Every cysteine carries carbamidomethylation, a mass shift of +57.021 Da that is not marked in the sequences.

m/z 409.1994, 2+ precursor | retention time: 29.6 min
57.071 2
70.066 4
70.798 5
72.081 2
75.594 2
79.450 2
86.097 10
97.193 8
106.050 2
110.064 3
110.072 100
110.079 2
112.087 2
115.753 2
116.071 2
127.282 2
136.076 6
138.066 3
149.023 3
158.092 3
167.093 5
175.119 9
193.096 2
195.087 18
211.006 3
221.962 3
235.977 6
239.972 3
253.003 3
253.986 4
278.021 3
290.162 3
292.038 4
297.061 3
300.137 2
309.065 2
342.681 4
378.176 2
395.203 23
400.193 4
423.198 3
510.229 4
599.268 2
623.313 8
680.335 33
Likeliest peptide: HGLDGYR [very likely]
Mods: none; Formula: C35H52N12O11; Explained intensity: 73%; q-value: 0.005
Annotation:
110.07 → imm H
680.34 → y6
395.20 → y3
195.09 → b2
86.10 → imm L/I
175.12 → y1
623.31 → y5
136.08 → imm Y
167.09 → a2
400.19 → parent-H2O²⁺
510.23 → y4
290.16 → b3-H2O
423.20 → b4
158.09 → y1-NH3
112.09 → imm R-NH3
378.18 → y3-NH3

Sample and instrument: Taxon: Loxodonta africana. Peptides were generated by digestion with trypsin. The spectra come from Q Exactive Plus, and fragmentation was by HCD.